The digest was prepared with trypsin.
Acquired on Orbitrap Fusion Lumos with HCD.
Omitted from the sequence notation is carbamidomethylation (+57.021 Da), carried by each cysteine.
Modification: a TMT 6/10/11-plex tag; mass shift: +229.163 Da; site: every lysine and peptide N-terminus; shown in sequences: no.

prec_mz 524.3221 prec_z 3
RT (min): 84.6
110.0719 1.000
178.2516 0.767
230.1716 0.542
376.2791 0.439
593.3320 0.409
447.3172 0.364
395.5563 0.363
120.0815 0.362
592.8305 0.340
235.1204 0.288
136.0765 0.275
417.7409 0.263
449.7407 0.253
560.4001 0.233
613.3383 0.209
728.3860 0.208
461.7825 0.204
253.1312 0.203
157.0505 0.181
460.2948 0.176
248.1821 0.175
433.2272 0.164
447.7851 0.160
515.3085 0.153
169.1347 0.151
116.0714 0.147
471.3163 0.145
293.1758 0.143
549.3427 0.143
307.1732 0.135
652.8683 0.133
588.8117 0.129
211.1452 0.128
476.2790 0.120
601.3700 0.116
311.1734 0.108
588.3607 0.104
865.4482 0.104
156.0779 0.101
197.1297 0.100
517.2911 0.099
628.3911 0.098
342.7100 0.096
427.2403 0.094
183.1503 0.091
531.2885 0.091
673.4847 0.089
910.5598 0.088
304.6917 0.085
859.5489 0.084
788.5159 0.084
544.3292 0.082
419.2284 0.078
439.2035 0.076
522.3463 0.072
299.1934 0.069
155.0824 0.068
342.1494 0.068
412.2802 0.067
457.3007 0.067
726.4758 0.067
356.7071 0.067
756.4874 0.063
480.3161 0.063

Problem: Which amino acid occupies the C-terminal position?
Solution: Lysine, K.

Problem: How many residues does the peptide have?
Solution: Length: 10 residues.

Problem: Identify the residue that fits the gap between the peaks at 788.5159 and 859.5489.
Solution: That is a gap of 71.0330, so it matches alanine (A) (residue mass 71.0371).

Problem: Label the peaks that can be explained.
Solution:
376.2791,y1 +K
447.3172,y2 +A
560.4001,y3 +L
673.4847,y4 +L
788.5159,y5 +D
859.5489,y6 +A
476.2790,b2 +VM(+15.99)
613.3383,b3 +H
307.1732,b3++
356.7071,b4++ +V
449.7407,b6++ +AD
412.2802,b2-CH4SO
549.3427,b3-CH4SO
110.0719,imm H
230.1716,cleaved tag

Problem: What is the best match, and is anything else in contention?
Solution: VM(+15.99)HVADLLAK (secure)

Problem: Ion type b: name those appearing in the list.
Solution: b2, b3, b4 and b6.

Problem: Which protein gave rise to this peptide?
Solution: Glycolate oxidase iron-sulfur subunit (Dhaf_0706, B8FVY4), residues 401 to 410.